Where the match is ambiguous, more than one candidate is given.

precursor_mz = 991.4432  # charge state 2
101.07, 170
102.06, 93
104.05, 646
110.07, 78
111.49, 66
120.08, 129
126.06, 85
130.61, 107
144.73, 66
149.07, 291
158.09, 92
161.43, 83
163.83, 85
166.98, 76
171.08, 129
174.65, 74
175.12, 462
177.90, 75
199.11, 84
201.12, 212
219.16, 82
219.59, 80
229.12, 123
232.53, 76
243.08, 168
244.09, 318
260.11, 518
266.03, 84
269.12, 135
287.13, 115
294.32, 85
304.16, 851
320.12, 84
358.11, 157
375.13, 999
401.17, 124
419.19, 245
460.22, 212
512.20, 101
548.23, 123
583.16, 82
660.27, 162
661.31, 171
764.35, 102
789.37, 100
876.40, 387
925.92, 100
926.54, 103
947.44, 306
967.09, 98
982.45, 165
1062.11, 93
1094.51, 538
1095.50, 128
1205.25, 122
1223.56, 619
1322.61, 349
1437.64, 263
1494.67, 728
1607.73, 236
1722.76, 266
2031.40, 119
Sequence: MQDIGDVEFASQLEDER - high
PTMs: none; Elemental formula: C82H128N22O33S; Theoretical neutral mass: 1980.8735 Da; Explained intensity: 76%; Backbone bonds with an ion: 16 of 16; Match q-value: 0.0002
Annotation: 101.07: immonium Q, 102.06: immonium E, 104.05: immonium M, 120.08: immonium F, 158.09: y1-NH3, 175.12: y1, 201.12: int. DI-CO, 229.12: int. DI, 243.08: b2-NH3, 244.09: int. QD, 260.11: b2, 287.13: y2-NH3, 304.16: y2, 358.11: b3-NH3, 375.13: b3, 401.17: int. DIGD, 419.19: y3, 548.23: y4, 660.27: b6, 661.31: y5, 789.37: y6, 876.40: y7, 925.92: y16^2, 947.44: y8, 982.45: parent-H2O^2, 1094.51: y9, 1223.56: y10, 1322.61: y11, 1437.64: y12, 1494.67: y13, 1607.73: y14, 1722.76: y15

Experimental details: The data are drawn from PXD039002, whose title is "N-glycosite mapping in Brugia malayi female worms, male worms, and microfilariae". Derived from Brugia malayi. Sample conditions: material: whole worms; time: adult male; treatment: PNGase F deglycosylation in 18O water; extract: total tryptic peptides (no enrichment). The digestion used trypsin. Instrument of acquisition: Q Exactive.